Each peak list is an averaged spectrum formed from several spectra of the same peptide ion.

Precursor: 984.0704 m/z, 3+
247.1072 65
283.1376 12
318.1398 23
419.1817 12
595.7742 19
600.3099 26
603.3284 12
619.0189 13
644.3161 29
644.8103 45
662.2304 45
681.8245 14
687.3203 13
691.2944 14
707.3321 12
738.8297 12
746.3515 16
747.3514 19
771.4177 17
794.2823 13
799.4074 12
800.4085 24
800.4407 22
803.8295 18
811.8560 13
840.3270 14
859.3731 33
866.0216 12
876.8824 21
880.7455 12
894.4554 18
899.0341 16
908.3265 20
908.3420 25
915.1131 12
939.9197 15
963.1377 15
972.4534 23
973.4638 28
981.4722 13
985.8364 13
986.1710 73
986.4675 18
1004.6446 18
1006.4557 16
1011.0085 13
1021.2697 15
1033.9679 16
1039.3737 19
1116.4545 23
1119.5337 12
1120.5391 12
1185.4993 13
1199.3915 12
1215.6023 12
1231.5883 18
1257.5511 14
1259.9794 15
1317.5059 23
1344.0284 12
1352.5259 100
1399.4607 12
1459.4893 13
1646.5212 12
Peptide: RNEVTSDGLFSVGEMEC(+57.02)MGC(+57.02)C(+57.02)VNAPM (0.99)
Mods: carbamidomethylation on C17, carbamidomethylation on C20 and carbamidomethylation on C21
Elemental formula: C117H188N34O43S6
Explained intensity: 44%
Bonds covered: 15 of 25
Stretches of unproven order: R1-T5, D7-G8, S11-G13, G19-C20, C21-V22, P25-M26
Fragment assignments: 247.1072 [y2 +PM] | 318.1398 [y3 +A] | 691.2944 [y6 +C(+57.02)VN] | 908.3420 [y8 +GC(+57.02)] | 1039.3737 [y9 +M] | 1199.3915 [y10 +C(+57.02)] | 1459.4893 [y12 +ME] | 600.3099 [b5] | 687.3203 [b6 +S] | 859.3731 [b8 +DG] | 972.4534 [b9 +L] | 1119.5337 [b10 +F] | 681.8245 [b13²⁺ +SVG] | 746.3515 [b14²⁺ +E] | 811.8560 [b15²⁺ +M] | 1259.9794 [b22²⁺] | 1352.5259 [b24²⁺ +NA] | 644.3161 [b12-H2O²⁺] | 644.8103 [b12-NH3²⁺] | 1344.0284 [b24-NH3²⁺] | 283.1376 [internal NAP] | 973.4638 [b9 isotope] | 1120.5391 [b10 isotope]

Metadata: Sample species: Zea mays. Ions fragmented via CID.